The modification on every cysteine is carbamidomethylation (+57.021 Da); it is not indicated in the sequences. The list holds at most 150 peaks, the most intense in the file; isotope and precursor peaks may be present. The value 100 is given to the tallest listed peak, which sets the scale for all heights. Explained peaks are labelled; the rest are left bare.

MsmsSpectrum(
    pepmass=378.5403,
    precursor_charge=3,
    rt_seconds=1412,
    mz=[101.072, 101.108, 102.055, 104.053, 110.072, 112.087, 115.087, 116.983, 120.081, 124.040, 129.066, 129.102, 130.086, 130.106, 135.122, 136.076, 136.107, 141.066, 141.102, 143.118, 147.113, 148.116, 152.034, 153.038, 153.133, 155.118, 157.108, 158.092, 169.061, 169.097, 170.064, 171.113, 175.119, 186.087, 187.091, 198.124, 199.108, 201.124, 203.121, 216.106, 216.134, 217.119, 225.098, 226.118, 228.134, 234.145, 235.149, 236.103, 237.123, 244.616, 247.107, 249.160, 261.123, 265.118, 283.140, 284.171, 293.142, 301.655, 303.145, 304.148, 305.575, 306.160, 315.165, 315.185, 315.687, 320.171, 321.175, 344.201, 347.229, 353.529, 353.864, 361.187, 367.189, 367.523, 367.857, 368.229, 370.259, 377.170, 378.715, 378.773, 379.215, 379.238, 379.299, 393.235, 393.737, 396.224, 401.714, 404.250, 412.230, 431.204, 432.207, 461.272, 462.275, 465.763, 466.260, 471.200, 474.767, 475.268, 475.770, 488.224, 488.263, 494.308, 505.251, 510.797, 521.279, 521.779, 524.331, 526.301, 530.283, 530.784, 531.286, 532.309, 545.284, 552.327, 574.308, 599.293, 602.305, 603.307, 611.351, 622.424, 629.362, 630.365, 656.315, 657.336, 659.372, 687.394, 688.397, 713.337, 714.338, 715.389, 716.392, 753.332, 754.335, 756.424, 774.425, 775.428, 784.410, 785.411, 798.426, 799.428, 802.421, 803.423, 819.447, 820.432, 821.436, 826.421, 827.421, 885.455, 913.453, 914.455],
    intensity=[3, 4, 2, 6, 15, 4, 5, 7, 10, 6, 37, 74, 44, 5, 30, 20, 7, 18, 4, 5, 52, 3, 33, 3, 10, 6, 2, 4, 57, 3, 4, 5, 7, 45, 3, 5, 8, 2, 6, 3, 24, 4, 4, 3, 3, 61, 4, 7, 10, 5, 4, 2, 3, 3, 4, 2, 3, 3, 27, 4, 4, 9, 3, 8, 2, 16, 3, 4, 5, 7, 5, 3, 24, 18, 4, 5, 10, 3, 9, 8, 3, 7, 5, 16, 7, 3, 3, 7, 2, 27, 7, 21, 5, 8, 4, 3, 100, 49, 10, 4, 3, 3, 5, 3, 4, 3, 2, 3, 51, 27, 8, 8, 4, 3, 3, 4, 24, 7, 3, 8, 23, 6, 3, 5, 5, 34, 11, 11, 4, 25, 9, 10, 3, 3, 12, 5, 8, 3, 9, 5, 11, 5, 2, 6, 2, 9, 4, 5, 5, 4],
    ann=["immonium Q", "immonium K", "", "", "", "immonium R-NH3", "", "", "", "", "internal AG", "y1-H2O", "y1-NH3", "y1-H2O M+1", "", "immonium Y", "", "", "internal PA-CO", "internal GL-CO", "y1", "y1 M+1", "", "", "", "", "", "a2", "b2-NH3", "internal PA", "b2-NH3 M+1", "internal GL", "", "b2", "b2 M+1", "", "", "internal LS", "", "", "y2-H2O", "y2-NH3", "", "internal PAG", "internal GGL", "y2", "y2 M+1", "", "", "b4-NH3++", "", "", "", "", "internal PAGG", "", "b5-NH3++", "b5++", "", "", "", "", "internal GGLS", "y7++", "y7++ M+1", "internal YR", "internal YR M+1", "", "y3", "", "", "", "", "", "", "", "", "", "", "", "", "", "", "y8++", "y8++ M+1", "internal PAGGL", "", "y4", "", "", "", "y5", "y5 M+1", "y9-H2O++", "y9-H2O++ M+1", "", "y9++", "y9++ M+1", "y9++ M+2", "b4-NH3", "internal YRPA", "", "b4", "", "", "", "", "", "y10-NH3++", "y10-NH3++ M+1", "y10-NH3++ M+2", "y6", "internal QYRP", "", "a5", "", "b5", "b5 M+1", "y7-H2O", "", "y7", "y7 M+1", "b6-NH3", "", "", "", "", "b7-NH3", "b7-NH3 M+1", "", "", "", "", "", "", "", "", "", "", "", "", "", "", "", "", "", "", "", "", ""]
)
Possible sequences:
1. GQYRPAGGLSK 99%
Calculated monoisotopic mass: 1132.5989 Da
Backbone bonds with an ion: 9 of 10
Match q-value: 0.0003
Source protein: Dentin matrix acidic phosphoprotein 1 (Dmp1, O55188)
Protein positions: 80-90
Residues whose order the peaks leave open: G1-Q2

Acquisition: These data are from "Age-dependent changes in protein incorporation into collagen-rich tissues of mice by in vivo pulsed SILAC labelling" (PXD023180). Taxon: Mus musculus. Recorded for this sample: treatment: pulsed SILAC heavy lysine diet. Proteolytic enzyme: trypsin. The method of fragmentation was HCD.